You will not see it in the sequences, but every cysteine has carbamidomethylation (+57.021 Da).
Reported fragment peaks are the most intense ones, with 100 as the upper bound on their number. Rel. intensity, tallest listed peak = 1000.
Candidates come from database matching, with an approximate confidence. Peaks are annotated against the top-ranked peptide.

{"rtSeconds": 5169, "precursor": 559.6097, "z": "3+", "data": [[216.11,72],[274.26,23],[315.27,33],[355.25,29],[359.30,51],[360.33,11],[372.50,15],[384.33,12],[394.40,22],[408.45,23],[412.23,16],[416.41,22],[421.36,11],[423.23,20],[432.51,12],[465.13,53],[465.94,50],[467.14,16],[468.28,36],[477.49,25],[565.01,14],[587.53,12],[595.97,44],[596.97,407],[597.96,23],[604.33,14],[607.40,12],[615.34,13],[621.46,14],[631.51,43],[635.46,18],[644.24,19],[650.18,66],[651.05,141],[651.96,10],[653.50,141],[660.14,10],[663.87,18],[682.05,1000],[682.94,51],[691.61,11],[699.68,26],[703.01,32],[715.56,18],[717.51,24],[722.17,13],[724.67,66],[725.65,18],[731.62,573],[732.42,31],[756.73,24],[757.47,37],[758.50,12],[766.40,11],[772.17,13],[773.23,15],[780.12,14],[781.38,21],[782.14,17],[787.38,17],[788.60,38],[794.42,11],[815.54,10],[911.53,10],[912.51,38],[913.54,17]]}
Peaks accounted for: 274.26: y2 +VR, 416.41: y7²⁺, 596.97: y10²⁺ +FDV, 653.50: y11²⁺ +L, 682.05: y12²⁺ +G, 731.62: y13²⁺ +V, 788.60: y14²⁺ +N, 216.11: b2 +TN, 315.27: b3 +V, 355.25: b4-NH3, 468.28: b5-NH3
Peptide call: TNVGLFDVSHM[Oxidation]GEVR, firm, 99%
Monoisotopic mass: 1675.7988 Da
Matched intensity: 63%
Source protein: Aminomethyltransferase (gcvT, Q6MQ03)
Residues: 41-55
Organism: Bdellovibrio bacteriovorus
Neutral mass: 1675.807 Da
Residues the ladder does not order: F6-V8, S9-E13, V14-R15

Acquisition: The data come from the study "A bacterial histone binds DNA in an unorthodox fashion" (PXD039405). Sample conditions: organism: Bdellovibrio bacteriovorus; material: cells; extract: sucrose gradient top fraction (soluble cytosolic proteins); method: LTQ Orbitrap Velos, CID, 120 min stepped gradient. The digesting enzyme was trypsin. The experiment used CID for fragmentation. The fragment scans are low resolution (about ±0.5 m/z).